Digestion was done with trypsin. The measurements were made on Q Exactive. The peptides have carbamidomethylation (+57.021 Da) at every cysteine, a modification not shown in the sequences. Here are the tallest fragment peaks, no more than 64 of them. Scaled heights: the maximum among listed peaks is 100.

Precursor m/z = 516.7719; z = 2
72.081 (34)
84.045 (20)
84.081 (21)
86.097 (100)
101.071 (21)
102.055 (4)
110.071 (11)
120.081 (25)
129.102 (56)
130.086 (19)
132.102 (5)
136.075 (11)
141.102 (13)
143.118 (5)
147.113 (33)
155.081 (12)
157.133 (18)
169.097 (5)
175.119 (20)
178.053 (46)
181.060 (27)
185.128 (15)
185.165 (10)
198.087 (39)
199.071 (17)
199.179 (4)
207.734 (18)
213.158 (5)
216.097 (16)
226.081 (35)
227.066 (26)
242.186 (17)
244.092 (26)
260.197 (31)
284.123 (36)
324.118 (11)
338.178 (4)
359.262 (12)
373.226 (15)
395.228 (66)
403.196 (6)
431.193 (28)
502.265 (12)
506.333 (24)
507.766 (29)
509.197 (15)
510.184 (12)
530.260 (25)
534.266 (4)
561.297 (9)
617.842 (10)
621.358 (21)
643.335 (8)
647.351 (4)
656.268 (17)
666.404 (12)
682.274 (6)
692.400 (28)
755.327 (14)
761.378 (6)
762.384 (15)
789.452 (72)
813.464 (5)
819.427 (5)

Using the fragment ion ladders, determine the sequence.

Precursor: m/z 516.7719; charge: 2+; neutral mass: 1031.529 Da.

Stepping through the y ions from the C-terminus, beginning from water plus a proton (19.018):
y1 147.113: +128.095 = K
y2 260.197: +113.084 = L/I
y3 359.262: +99.065 = V
y4 506.333: +147.071 = F
y5 621.358: +115.025 = D
y6 692.400: +71.042 = A
y7 789.452: +97.052 = P
What is left from the last y ion to MH+: 243.08 = a gap (could be D + Q, or E + N, or G + W, in either order)

Reading, N- to C-terminus: [243.08]PADFVLK (unresolved stretches are given as masses). Mass does not tell L from I, so L stands for either.

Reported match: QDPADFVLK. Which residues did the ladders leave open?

- QD: calculated 243.086, observed 243.08
The whole peptide comes to 1031.529 Da, against 1031.529 measured.

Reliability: 99%
Fragment assignments: {"147.113": "y1", "260.197": "y2", "359.262": "y3", "506.333": "y4", "621.358": "y5", "692.400": "y6", "789.452": "y7", "395.228": "y7^2+", "244.092": "b2", "129.102": "y1-H2O", "130.086": "y1-NH3", "242.186": "y2-H2O", "226.081": "b2-H2O", "227.066": "b2-NH3", "324.118": "b3-NH3", "509.197": "b5-H2O", "510.184": "b5-NH3", "656.268": "b6-H2O", "755.327": "b7-H2O", "101.071": "a1", "216.097": "a2", "507.766": "parent-H2O^2+", "141.102": "int PA-CO", "169.097": "int PA", "185.165": "int VL-CO", "213.158": "int VL", "284.123": "int DPA", "431.193": "int PADF", "530.260": "int PADFV", "72.081": "immonium V", "84.045": "immonium Q-NH3", "84.081": "immonium K-NH3", "86.097": "immonium L/I", "120.081": "immonium F"}